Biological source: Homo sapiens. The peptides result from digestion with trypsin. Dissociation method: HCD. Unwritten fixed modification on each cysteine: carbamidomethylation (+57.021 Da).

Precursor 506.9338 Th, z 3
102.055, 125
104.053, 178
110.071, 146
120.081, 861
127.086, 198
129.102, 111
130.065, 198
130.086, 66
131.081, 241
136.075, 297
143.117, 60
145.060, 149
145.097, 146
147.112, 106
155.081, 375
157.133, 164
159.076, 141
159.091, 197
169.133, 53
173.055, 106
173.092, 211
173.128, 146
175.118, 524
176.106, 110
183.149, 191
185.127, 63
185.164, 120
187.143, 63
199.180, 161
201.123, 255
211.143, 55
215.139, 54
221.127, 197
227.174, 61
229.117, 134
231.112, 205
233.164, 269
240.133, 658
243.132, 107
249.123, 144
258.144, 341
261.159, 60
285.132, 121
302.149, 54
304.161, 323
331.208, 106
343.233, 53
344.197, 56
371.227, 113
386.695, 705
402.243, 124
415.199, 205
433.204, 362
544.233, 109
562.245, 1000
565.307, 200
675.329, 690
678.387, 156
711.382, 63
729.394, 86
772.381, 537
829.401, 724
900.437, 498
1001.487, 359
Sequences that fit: {"GSLLFTAGPLEEER": "90%"}
Chemical formula: C67H107N17O23
Error: +4.6 ppm
Intensity explained: 75%
Protein match: Biliverdin reductase A (BLVRA, P53004)
Species: Homo sapiens
Order not fixed by the main ion series: G1-S2
Fragment assignments:
y1	175.118
y2	304.161
y3	433.204
y4	562.245
y5	675.329
y6	772.381
y6 2+	386.695
y7	829.401
y8	900.437
y9	1001.487
b2	145.060
b3	258.144
b4	371.227
y4-H2O	544.233
b3-H2O	240.133
b8-H2O	729.394
a4	343.233
GP-CO internal	127.086
TA-CO internal	145.097
GP internal	155.081
TA internal	173.092
SL-CO internal	173.128
PL-CO internal	183.149
LL-CO internal	199.180
SL internal	201.123
PL internal	211.143
LE-CO internal	215.139
FT-CO internal	221.127
LL internal	227.174
FT-H2O internal	231.112
LF-CO internal	233.164
LE internal	243.132
FT internal	249.123
LF internal	261.159
Imm-E	102.055
Imm-F	120.081